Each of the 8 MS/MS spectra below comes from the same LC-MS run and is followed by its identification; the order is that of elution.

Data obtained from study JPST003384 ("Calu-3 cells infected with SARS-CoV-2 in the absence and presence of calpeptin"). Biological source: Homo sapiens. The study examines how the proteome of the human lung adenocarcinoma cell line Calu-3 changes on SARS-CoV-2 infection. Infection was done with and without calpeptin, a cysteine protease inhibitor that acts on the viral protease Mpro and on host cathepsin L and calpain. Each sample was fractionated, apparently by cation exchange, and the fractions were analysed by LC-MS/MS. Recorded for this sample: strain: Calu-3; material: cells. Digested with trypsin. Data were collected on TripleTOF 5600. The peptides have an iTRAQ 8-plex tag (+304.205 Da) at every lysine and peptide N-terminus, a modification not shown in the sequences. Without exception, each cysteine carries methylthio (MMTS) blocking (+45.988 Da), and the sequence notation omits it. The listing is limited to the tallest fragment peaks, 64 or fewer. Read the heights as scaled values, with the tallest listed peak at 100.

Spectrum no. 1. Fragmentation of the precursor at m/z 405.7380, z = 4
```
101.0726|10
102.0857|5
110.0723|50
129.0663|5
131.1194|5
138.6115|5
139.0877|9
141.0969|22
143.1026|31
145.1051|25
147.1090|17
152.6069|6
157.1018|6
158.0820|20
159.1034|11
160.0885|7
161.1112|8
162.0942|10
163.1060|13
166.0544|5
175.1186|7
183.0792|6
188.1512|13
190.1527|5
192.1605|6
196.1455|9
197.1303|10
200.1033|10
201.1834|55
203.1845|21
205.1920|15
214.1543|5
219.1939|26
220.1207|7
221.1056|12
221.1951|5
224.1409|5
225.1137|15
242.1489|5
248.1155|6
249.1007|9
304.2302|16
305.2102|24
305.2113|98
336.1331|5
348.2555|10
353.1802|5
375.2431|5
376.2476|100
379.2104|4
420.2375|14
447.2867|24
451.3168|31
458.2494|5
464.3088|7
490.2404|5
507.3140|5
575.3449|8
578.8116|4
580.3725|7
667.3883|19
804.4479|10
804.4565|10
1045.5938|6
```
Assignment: AAQLQHSEK (0.99)
Modifications: only the fixed ones
Neutral mass: 1618.923 Da
Fragment assignments: Imm-H 110.0723, cleaved tag 305.2113, a1 348.2555, b1 376.2476, int(LQH) 379.2104, b2 447.2867, y1 451.3168, y5-17^2 458.2494, b3 575.3449, y7-17^2 578.8116, y3 667.3883, y4 804.4479, y6 1045.5938

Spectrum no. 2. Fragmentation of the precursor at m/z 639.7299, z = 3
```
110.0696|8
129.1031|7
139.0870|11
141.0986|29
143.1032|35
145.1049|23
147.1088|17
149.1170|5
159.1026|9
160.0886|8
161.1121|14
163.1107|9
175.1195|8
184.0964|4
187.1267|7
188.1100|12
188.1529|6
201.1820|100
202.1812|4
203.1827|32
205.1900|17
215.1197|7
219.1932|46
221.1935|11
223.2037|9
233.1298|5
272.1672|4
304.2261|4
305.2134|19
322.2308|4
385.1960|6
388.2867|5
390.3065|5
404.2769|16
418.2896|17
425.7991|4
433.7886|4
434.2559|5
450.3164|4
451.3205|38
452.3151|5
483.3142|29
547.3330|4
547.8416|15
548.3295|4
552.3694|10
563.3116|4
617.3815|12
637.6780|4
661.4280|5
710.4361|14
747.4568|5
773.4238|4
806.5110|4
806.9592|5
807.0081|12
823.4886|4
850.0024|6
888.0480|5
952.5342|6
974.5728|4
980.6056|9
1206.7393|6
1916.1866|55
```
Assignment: LKDELASTK (0.99)
Modifications: only the fixed ones
Neutral mass: 1916.168 Da
Fragment assignments: cleaved tag 305.2134, a1 390.3065, b1 418.2896, b2^2 425.7991, y1 451.3205, b3^2 483.3142, b4^2 547.8416, y2 552.3694, y4 710.4361

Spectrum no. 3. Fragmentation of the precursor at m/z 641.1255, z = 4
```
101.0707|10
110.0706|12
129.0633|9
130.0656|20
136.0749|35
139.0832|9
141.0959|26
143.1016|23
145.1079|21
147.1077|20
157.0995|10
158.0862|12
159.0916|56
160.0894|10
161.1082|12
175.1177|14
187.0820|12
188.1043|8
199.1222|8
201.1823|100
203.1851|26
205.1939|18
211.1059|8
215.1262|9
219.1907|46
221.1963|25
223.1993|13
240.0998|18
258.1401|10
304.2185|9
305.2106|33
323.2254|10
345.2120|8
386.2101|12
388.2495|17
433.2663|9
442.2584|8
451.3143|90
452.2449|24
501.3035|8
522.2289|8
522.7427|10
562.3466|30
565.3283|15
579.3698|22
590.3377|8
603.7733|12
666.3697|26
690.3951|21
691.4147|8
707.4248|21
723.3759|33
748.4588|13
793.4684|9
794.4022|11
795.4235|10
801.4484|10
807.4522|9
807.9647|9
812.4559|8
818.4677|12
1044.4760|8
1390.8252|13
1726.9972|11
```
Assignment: M(ox)LETKWSLLQQQK (0.99)
Modifications: oxidation on M1
Neutral mass: 2560.473 Da
Fragment assignments: Imm-Q 101.0707, Imm-W 159.0916, cleaved tag 305.2106, y1 451.3143, b1 452.2449, y2-17 562.3466, b2 565.3283, y2 579.3698, a3 666.3697, y3-17 690.3951, y3 707.4248, b4 795.4235, b8^2 807.4522, y4-17 818.4677, b9 1726.9972

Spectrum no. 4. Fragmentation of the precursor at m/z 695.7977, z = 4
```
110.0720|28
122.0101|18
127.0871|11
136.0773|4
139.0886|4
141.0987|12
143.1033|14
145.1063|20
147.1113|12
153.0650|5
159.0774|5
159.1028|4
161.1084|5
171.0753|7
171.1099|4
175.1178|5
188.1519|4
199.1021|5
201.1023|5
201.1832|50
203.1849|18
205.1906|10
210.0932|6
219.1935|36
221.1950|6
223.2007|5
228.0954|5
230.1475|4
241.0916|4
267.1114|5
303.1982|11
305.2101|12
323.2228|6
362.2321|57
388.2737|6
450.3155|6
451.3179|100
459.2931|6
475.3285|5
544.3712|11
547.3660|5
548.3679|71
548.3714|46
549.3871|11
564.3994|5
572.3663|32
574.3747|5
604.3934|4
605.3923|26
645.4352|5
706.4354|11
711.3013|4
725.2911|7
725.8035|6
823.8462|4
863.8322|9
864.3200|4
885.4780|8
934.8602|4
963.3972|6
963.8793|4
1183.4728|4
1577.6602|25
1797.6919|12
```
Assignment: GPLPTDCCHEQCAAGCTGPK (0.99)
Modifications: only the fixed ones
Neutral mass: 2779.162 Da
Fragment assignments: Imm-H 110.0720, int(TG) 159.0774, y3^2 303.1982, cleaved tag 305.2101, b1 362.2321, y1 451.3179, b2 459.2931, a3 544.3712, y2 548.3714, b3 572.3663, y3 605.3923, y4 706.4354, b10^2 725.2911, b12^2 863.8322, b14^2 934.8602, b8 1183.4728, b11 1577.6602, b13 1797.6919

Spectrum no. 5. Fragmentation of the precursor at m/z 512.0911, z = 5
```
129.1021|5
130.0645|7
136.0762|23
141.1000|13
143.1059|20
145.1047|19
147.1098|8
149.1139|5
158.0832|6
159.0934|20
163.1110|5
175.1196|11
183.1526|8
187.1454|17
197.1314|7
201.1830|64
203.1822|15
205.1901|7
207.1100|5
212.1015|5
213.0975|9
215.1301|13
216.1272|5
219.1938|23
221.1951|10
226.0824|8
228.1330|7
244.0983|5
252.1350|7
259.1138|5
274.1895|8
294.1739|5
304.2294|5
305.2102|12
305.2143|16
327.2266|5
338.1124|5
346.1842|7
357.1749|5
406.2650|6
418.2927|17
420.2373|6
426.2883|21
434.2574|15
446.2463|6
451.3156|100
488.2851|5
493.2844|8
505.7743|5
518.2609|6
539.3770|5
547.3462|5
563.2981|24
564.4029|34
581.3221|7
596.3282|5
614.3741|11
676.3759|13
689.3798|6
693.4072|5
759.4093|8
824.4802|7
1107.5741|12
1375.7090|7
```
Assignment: DRDVTFSPATIENELIK (0.90)
Modifications: only the fixed ones
Neutral mass: 2555.419 Da
Fragment assignments: y2-17^2 274.1895, cleaved tag 305.2102, b3^2 346.1842, int(IEN) 357.1749, b1 420.2373, b5^2 446.2463, y1 451.3156, b7^2 563.2981, y2 564.4029, y12-18^2 824.4802, b7-18 1107.5741

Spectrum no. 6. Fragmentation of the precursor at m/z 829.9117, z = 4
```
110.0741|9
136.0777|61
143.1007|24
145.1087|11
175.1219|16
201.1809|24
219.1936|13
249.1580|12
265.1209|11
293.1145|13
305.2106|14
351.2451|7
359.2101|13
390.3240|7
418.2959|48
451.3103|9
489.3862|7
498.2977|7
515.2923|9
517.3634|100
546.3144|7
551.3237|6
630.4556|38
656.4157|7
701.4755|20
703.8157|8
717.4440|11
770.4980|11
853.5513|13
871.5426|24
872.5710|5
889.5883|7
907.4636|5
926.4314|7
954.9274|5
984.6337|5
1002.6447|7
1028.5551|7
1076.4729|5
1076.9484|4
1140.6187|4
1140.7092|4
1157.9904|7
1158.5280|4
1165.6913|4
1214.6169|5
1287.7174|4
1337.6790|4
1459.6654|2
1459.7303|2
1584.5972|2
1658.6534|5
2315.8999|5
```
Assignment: LVIASTLYEDGTLDDGEYNPTDDRPSR (0.90)
Modifications: only the fixed ones
Neutral mass: 3315.618 Da
Fragment assignments: Imm-Y 136.0777, y1 175.1219, int(YE) 293.1145, cleaved tag 305.2106, y3 359.2101, b1 418.2959, b2 517.3634, b3 630.4556, b4 701.4755, y12^2 703.8157, b5-18 770.4980, b6-18 871.5426, y8-17 926.4314, b7-18 984.6337, b7 1002.6447, y19^2 1076.4729, y20^2 1157.9904, b8 1165.6913

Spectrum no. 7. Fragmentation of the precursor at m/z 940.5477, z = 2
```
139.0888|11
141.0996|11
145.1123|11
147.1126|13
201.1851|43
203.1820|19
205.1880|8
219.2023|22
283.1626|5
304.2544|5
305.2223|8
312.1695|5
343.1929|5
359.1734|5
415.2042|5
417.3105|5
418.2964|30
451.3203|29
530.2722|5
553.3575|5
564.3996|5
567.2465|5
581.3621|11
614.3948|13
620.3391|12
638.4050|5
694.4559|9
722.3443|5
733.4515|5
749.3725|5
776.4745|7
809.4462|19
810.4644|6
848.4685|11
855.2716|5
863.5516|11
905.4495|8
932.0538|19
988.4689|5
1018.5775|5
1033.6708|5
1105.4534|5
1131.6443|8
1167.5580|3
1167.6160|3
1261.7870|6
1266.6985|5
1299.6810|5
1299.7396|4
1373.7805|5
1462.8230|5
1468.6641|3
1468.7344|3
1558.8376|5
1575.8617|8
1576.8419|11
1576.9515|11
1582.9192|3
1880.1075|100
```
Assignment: IYLDMLNVYK (0.99)
Modifications: only the fixed ones
Neutral mass: 1879.081 Da
Fragment assignments: b1 418.2964, y1 451.3203, a2 553.3575, b2 581.3621, b3 694.4559, y4-17 810.4644, b7 1167.6160, b8 1266.6985, y8 1299.7396

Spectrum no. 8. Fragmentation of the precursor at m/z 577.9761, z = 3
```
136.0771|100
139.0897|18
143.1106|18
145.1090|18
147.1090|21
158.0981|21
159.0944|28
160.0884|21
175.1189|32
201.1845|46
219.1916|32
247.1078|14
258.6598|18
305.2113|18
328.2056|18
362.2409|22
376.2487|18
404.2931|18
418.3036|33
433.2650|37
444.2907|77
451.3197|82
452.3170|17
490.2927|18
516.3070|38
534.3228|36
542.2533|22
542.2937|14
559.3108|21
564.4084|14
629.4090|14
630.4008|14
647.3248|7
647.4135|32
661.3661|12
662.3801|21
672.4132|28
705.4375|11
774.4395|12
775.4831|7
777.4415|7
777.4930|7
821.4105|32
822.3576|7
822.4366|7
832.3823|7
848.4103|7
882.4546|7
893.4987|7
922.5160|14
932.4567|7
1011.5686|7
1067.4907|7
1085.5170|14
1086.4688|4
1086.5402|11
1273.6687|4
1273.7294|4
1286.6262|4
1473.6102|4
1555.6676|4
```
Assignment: QTLYTCLDVGLR (0.99)
Modifications: only the fixed ones
Neutral mass: 1730.906 Da
Fragment assignments: Imm-Y 136.0771, y1 175.1189, cleaved tag 305.2113, b1 433.2650, y4 444.2907, b2-18 516.3070, b2 534.3228, y5-17 542.2937, y5 559.3108, b3 647.4135, y6 672.4132, y7 821.4105, b5-18 893.4987, y9-18 1067.4907, y9 1085.5170